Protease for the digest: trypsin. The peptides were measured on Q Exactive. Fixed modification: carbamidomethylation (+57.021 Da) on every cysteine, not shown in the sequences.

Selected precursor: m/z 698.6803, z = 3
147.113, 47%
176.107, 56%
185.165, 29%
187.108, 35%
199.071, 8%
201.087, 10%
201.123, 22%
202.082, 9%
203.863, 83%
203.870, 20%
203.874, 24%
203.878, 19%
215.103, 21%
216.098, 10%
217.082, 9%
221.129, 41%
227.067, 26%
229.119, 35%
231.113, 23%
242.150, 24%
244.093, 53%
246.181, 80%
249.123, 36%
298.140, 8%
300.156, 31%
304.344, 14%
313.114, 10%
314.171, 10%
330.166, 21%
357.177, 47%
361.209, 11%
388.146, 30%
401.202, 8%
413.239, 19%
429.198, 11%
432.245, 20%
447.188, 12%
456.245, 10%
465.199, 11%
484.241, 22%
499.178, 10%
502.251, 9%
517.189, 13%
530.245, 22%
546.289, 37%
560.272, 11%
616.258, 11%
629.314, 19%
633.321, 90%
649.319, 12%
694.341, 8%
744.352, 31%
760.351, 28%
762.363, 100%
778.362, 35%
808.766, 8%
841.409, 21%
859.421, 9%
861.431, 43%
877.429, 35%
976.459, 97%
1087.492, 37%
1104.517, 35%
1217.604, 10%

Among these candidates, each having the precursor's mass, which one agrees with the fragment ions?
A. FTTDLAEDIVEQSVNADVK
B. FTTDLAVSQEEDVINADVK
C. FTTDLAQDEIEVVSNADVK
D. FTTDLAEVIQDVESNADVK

D - FTTDLAEVIQDVESNADVK. Looking at matched b and y ions, we get 9 for A, 8 for B, 9 for C and 16 for D.

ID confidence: firm
Marked peaks:
- 147.113: y(1)
- 187.108: int(DV-CO)
- 199.071: int(TD-H2O)
- 201.087: int(AE)
- 201.123: int(DL-CO)
- 202.082: int(SN)
- 215.103: int(DV)
- 216.098: int(QD-CO)
- 217.082: int(TD)
- 221.129: a(2)
- 229.119: int(DL)
- 231.113: b(2)-H2O
- 242.150: int(IQ)
- 244.093: int(QD)
- 246.181: y(2)
- 249.123: b(2)
- 300.156: int(DLA)
- 314.171: int(LAE)
- 330.166: int(TDL)
- 357.177: int(IQD)
- 361.209: y(3)
- 388.146: int(SNAD)
- 401.202: int(TDLA)
- 413.239: int(LAEV)
- 429.198: int(DLAE)
- 432.245: y(4)
- 447.188: b(4)-H2O
- 456.245: int(VIQD)
- 465.199: b(4)
- 546.289: y(5)
- 560.272: b(5)-H2O
- 633.321: y(6)
- 649.319: b(6)
- 744.352: y(7)-H2O
- 760.351: b(7)-H2O
- 762.363: y(7)
- 778.362: b(7)
- 859.421: b(8)-H2O
- 861.431: y(8)
- 877.429: b(8)
- 976.459: y(9)
- 1087.492: y(10)-NH3
- 1104.517: y(10)
- 1217.604: y(11)